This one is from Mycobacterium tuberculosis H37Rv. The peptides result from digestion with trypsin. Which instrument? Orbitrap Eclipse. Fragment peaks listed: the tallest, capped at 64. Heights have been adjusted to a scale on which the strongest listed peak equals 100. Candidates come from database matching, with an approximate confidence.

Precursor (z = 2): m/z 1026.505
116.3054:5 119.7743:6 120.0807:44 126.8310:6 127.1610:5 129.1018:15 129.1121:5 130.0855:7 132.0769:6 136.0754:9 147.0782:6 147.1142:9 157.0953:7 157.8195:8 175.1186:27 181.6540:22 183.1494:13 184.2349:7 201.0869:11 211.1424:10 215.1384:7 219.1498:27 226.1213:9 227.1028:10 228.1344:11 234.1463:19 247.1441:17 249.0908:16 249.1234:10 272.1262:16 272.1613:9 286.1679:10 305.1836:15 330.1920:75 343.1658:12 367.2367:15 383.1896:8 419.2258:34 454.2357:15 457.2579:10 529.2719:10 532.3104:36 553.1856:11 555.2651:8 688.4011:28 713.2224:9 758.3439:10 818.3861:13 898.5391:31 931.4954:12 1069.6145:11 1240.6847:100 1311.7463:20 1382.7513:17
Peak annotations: 120.0807 immonium F, 129.1018 y(1)-18, 130.0855 y(1)-17, 147.1142 y(1), 219.1498 a(2), 234.1463 y(2), 247.1441 b(2), 305.1836 y(3), 367.2367 PLGV internal, 419.2258 y(4), 532.3104 y(5), 688.4011 y(7), 898.5391 y(9), 1069.6145 y(11)
Best candidate: VFTDSDGNFGNPLGVINASK
Match confidence: 0.90
Close rivals: none
PTMs: none
Matched intensity: 35%
Taxon: Mycobacterium tuberculosis
Stretches of unproven order: V1-F2, T3-F9, G10-N11, P12-L13, G14-V15